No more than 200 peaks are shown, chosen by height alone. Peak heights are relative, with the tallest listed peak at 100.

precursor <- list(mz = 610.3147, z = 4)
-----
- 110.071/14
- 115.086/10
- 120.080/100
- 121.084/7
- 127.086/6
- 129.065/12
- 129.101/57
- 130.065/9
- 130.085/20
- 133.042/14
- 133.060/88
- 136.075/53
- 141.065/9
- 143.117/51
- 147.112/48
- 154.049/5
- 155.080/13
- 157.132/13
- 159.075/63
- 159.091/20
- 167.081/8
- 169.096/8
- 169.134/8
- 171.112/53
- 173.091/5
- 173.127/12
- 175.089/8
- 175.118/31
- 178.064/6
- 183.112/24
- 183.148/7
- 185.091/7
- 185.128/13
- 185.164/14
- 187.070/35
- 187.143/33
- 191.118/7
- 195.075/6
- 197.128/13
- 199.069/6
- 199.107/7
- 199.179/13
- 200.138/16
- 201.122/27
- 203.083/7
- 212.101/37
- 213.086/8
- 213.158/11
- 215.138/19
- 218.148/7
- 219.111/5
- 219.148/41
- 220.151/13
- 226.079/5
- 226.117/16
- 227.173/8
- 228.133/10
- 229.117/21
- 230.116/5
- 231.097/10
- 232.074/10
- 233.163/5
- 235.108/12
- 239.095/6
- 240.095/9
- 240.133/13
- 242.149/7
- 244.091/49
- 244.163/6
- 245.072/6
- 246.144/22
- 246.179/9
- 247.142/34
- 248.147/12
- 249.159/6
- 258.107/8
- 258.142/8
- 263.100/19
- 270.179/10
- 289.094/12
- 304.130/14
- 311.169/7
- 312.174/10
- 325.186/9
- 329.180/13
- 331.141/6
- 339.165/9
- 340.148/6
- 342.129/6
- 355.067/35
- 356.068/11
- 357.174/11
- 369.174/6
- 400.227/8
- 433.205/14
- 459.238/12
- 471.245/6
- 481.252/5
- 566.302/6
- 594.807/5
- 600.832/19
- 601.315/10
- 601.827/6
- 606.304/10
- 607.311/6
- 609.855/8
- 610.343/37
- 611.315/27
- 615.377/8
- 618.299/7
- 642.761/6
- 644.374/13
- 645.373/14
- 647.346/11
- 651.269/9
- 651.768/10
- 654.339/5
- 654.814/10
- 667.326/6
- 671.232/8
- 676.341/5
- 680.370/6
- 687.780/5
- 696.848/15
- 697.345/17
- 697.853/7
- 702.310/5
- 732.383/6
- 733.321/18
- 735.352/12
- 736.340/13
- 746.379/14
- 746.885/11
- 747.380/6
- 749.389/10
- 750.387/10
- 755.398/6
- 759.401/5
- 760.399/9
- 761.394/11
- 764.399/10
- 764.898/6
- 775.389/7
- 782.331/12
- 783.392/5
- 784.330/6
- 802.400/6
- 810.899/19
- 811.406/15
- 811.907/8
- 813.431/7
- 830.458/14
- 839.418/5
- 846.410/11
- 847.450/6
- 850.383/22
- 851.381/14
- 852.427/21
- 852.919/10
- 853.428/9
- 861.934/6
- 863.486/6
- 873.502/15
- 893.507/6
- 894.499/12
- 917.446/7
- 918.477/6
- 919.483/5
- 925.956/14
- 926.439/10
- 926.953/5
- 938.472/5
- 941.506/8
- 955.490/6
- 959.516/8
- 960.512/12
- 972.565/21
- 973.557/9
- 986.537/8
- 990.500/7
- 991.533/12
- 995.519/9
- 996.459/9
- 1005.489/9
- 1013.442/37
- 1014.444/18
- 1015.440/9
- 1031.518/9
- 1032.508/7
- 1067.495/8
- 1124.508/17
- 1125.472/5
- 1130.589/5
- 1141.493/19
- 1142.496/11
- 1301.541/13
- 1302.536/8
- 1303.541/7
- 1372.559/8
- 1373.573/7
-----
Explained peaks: 133.060: y1 +N | 246.144: y2 +L | 171.112: b2 +VA | 433.205: b4 +FD | 667.326: b6 +PH | 894.499: b8 +KV | 1130.589: b10 +HV | 696.848: b12²⁺ +FD | 746.379: b13²⁺ +V | 810.899: b14²⁺ +E | 925.956: b16²⁺ +TE | 228.133: y2-H2O | 229.117: y2-NH3 | 802.400: b14-NH3²⁺ | 852.427: b15-H2O²⁺ | 917.446: b16-NH3²⁺ | 1031.518: b18-H2O²⁺ | 143.117: a2 | 110.071: imm(H) | 120.080: imm(F) | 121.084: imm(F) isotope | 697.345: b12²⁺ isotope | 697.853: b12²⁺ 2nd isotope | 746.885: b13²⁺ isotope | 747.380: b13²⁺ 2nd isotope | 811.406: b14²⁺ isotope | 811.907: b14²⁺ 2nd isotope
Proposed peptide: VAFDPHKVHVFDVETEQTILN [0.90]
Mods: none
Molecular formula: C111H168N28O34
Monoisotopic mass: 2437.2278 Da
Share of listed intensity explained: 21%
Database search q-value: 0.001
Looks chimeric with: DAGIVAC[Carbamidomethyl]QYDEFFHR, charge 3, m/z 609.94; its peaks: 175.118: y1 | 187.070: b2 | 244.091: b3 | 312.174: y2 | 357.174: b4 | 735.352: y5 | 850.383: y6 | 1013.442: y7 | 1141.493: y8 | 1372.559: y10

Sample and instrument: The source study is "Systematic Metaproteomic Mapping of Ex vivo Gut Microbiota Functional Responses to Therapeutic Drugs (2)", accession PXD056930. Sample conditions: organism: human gut metagenome; material: feces (ex vivo cultured gut microbiota). Peptides were generated by digestion with trypsin. The fragmentation method was HCD, and the measurements were made on Orbitrap Exploris 480.